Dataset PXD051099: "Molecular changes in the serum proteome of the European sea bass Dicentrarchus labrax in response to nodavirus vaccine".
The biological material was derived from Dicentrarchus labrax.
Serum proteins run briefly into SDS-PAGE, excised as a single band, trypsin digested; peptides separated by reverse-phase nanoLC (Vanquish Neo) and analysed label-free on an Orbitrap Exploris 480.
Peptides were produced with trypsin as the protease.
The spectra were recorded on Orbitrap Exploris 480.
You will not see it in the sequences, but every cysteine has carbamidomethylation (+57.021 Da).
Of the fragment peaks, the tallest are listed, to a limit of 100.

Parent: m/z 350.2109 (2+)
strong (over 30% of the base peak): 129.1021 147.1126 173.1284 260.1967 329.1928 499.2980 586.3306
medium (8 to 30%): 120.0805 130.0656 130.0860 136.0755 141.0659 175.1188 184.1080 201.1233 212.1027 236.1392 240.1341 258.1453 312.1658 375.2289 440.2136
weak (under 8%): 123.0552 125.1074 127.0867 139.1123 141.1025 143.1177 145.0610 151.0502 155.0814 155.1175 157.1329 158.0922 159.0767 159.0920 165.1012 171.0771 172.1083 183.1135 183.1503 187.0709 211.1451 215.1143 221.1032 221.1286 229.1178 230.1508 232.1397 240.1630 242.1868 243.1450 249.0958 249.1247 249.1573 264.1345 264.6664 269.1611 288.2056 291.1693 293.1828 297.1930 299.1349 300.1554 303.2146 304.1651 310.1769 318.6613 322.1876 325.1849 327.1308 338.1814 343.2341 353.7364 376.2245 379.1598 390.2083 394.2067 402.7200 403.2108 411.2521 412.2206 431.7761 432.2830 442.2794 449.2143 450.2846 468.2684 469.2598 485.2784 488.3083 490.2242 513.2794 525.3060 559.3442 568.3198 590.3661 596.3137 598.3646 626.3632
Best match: LSGIPGR
Confidence: 50%
Not ruled out: LSGLPGR, 50%
I/L variants: identical fragment masses.
Measured neutral mass: 698.407 Da
Matched peaks, assuming the first: 127.0867 = PG-CO internal, 145.0610 = SG internal, 155.0814 = PG internal, 158.0922 = y1-NH3, 173.1284 = a2, 175.1188 = y1, 183.1135 = b2-H2O, 183.1503 = IP-CO internal, 201.1233 = b2, 211.1451 = IP internal, 215.1143 = y2-NH3, 230.1508 = a3, 232.1397 = y2, 240.1341 = b3-H2O, 258.1453 = b3, 312.1658 = y3-NH3, 325.1849 = GIPG internal, 329.1928 = y3, 442.2794 = y4, 499.2980 = y5, 525.3060 = b6, 568.3198 = y6-H2O, 586.3306 = y6